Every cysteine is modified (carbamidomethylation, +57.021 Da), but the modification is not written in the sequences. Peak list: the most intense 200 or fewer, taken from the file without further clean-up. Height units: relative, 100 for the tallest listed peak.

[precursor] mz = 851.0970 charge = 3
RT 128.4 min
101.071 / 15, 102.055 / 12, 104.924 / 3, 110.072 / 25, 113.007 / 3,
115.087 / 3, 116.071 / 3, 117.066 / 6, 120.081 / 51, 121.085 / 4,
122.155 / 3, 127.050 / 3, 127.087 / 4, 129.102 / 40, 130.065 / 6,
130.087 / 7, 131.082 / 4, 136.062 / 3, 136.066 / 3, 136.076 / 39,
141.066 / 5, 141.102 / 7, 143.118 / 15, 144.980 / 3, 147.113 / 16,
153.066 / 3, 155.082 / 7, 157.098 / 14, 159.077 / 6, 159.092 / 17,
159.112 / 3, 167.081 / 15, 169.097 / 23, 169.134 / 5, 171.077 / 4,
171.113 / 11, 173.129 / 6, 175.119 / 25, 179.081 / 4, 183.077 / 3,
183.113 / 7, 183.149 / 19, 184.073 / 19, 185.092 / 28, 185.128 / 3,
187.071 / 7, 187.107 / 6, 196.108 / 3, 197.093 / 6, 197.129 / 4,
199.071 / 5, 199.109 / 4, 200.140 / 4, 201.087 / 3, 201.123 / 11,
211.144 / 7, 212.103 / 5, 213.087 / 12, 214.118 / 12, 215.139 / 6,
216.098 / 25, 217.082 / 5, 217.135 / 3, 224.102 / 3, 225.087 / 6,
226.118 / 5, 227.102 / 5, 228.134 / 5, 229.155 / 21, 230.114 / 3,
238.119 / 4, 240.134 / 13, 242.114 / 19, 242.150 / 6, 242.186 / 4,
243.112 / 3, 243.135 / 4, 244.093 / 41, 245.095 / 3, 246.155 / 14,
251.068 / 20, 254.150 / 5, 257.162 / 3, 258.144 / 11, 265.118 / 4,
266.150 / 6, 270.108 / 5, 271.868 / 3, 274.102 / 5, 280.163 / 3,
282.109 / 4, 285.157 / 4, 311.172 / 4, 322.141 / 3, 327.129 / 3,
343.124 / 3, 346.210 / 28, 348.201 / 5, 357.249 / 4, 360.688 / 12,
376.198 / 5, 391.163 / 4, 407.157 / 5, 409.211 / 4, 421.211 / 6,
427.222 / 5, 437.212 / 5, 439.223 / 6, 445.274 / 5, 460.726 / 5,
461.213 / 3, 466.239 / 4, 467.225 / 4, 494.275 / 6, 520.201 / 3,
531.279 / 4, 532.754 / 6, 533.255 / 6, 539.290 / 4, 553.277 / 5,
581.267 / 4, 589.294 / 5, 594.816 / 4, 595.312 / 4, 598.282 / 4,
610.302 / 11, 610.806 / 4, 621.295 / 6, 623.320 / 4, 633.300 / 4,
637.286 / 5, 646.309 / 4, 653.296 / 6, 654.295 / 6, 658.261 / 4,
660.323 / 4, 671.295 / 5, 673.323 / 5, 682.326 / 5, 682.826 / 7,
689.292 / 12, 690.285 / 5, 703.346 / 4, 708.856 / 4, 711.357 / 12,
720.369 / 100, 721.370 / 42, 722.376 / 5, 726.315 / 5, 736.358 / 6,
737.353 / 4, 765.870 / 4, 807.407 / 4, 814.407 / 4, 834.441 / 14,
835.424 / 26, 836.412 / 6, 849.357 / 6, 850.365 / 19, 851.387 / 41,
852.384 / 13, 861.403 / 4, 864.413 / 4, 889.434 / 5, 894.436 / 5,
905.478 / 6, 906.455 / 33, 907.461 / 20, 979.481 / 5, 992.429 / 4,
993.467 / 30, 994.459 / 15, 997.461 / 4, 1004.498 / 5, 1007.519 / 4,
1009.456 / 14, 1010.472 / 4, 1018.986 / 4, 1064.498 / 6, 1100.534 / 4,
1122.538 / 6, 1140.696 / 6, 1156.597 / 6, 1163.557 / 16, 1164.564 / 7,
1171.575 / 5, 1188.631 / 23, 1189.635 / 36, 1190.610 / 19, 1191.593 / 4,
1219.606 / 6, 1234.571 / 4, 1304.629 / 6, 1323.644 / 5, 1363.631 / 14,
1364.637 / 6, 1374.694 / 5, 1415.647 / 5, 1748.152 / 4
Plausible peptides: no peptide assigned
Observed mass: 2550.269 Da

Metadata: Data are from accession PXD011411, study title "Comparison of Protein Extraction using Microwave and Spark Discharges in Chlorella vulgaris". The biological source of the sample is Chlorella vulgaris. Sample details: material: whole cells; treatment: spark discharge; extract: pellet; time: directly processed. The enzyme used for digestion was trypsin. MS/MS on Q Exactive, fragmentation by HCD.